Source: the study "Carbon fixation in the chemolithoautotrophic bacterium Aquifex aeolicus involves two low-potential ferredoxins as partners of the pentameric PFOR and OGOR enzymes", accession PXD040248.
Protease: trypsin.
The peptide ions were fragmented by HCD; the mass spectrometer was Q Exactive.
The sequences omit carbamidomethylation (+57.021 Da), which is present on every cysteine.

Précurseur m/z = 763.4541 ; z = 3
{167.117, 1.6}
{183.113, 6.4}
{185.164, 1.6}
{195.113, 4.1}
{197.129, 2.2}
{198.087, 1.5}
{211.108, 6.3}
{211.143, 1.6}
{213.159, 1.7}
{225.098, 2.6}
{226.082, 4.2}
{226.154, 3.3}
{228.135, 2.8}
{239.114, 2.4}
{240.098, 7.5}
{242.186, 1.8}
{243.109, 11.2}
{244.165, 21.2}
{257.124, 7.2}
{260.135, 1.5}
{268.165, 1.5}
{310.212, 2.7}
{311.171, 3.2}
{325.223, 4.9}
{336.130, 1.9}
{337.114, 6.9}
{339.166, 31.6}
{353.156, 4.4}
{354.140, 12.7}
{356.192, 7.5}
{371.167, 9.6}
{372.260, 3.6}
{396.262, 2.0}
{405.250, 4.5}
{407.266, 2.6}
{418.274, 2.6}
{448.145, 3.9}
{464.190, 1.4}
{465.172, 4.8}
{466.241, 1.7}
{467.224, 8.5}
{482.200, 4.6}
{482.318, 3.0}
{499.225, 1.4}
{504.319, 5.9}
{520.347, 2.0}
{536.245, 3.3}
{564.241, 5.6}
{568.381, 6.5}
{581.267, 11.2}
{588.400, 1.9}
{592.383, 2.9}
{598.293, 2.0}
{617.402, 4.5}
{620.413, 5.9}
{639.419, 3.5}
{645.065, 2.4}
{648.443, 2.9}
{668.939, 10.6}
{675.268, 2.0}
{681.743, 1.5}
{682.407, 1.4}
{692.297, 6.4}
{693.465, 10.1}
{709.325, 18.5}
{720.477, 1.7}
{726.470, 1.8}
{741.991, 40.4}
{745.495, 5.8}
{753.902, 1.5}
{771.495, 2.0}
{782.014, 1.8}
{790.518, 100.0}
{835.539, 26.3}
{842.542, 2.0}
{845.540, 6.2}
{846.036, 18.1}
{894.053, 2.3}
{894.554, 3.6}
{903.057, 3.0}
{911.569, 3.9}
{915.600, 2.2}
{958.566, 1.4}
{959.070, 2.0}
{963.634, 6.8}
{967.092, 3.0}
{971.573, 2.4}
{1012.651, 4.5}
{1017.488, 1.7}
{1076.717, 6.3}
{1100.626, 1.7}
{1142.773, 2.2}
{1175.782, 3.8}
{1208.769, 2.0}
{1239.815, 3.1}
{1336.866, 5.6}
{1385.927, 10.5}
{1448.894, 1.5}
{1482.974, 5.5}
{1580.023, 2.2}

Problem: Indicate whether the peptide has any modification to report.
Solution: Yes, the peptide is modified: cyclisation to pyroglutamate on the N-terminus.

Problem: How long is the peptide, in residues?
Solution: A total of 21 residues.

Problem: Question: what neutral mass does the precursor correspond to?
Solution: Result 2287.340 Da; calc: (m/z − 1.00728) × 3.

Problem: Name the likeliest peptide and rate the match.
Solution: [Gln->pyro-Glu]-QVQQNQPPPIVIKPVAPVKPK - 99%

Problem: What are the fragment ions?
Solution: 167.117 -> int PP-CO; 183.113 -> a2; 185.164 -> int IV-CO; 195.113 -> int PP; 197.129 -> int PV; 211.108 -> b2; 211.143 -> int PI; 213.159 -> int IV; 226.154 -> y2-H2O; 228.135 -> int VQ; 242.186 -> int IK; 243.109 -> int QN; 244.165 -> y2; 257.124 -> int QQ; 268.165 -> int PVA; 310.212 -> int PIV; 311.171 -> a3; 325.223 -> int KPV; 339.166 -> b3; 356.192 -> int VQQ; 371.167 -> int QQN; 372.260 -> y3; 396.262 -> int KPVA; 405.250 -> int PPPI; 407.266 -> int PPIV; 418.274 -> y8²⁺; 467.224 -> b4; 482.318 -> y9²⁺; 499.225 -> int QQNQ; 504.319 -> int PPPIV; 520.347 -> int PPIVI; 564.241 -> b5-NH3; 568.381 -> y5; 581.267 -> b5; 588.400 -> y11²⁺; 592.383 -> int PVAPVK; 617.402 -> int PPPIVI; 639.419 -> y6; 648.443 -> int PPIVIK; 692.297 -> b6-NH3; 693.465 -> y13²⁺; 709.325 -> b6; 741.991 -> y14²⁺; 790.518 -> y15²⁺; 835.539 -> y8; 846.036 -> y16-NH3²⁺; 903.057 -> y17-NH3²⁺; 911.569 -> y17²⁺; 963.634 -> y9; 967.092 -> y18-NH3²⁺; 1076.717 -> y10; 1175.782 -> y11; 1385.927 -> y13; 1482.974 -> y14; 1580.023 -> y15

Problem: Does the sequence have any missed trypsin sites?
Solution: No site was missed.

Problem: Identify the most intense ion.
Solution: The identity of the m/z 790.518 peak is y15²⁺: the last 15 residues (PPPIVIKPVAPVKPK), charge 2+.